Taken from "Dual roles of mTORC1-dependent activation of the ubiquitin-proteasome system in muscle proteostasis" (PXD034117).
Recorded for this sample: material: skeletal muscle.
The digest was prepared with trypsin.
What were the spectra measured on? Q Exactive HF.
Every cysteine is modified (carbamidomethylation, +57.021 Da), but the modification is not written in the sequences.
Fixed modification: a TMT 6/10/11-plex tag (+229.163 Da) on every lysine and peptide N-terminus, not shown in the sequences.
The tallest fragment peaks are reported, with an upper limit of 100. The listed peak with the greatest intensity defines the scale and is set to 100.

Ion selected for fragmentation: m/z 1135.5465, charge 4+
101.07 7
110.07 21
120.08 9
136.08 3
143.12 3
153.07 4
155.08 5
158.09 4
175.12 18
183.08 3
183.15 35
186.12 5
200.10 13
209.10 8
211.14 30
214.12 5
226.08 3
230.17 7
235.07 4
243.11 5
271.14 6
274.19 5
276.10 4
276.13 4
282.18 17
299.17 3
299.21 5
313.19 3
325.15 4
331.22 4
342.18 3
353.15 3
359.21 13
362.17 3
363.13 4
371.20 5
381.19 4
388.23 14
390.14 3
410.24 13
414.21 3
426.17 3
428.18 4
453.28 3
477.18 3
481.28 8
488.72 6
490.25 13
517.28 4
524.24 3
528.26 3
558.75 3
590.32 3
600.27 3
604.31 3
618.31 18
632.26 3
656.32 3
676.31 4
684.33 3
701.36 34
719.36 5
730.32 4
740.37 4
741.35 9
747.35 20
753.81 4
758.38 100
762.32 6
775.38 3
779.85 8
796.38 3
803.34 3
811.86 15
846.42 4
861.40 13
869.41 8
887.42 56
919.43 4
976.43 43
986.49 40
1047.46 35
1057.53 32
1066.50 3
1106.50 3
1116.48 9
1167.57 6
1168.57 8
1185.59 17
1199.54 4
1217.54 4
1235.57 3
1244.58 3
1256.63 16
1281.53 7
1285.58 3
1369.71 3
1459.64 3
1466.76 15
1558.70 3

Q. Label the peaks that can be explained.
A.
175.12 → y1
274.19 → y2
388.23 → y3
517.28 → y4
604.31 → y5
701.36 → y6
758.38 → y7
887.42 → y8
986.49 → y9
1057.53 → y10
1185.59 → y11
1256.63 → y12
1369.71 → y13
1466.76 → y14
359.21 → b1
490.25 → b2
618.31 → b3
747.35 → b4
861.40 → b5
976.43 → b6
1047.46 → b7
1281.53 → b9
158.09 → y1-NH3
371.20 → y3-NH3
684.33 → y6-NH3
342.18 → y6-H2O^2
740.37 → y7-H2O
741.35 → y7-NH3
869.41 → y8-H2O
1167.57 → y11-H2O
1168.57 → y11-NH3
1116.48 → b8-H2O
1217.54 → b9-CH4SO
1459.64 → b11-CH4SO
1558.70 → b12-CH4SO
331.22 → a1
590.32 → a3
719.36 → a4
155.08 → internal GP
183.15 → internal PL-CO
186.12 → internal NV-CO
200.10 → internal AQ
209.10 → internal HA
211.14 → internal PL
214.12 → internal NV
235.07 → internal SM[Oxidation]
243.11 → internal QN
271.14 → internal AQA
276.10 → internal M[Oxidation]Q
276.13 → internal FQ
282.18 → internal PLA
299.17 → internal QAV
313.19 → internal NVV
362.17 → internal VFD
363.13 → internal SM[Oxidation]Q
381.19 → internal HATA
390.14 → internal M[Oxidation]QN
410.24 → internal PLAQ
414.21 → internal YLH
426.17 → internal FDY
428.18 → internal PSEN
477.18 → internal SM[Oxidation]QN
481.28 → internal PLAQA
101.07 → Imm-Q
110.07 → Imm-H
120.08 → Imm-F
136.08 → Imm-Y
230.17 → intact tag

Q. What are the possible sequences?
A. EMQENDASM[Oxidation]QNVVFDYLHATAFQGTPLAQAVEGPSENVR - 99%

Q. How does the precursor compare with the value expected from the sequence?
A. The calculated value is m/z 1135.5403, and the resulting error is +5.5 ppm.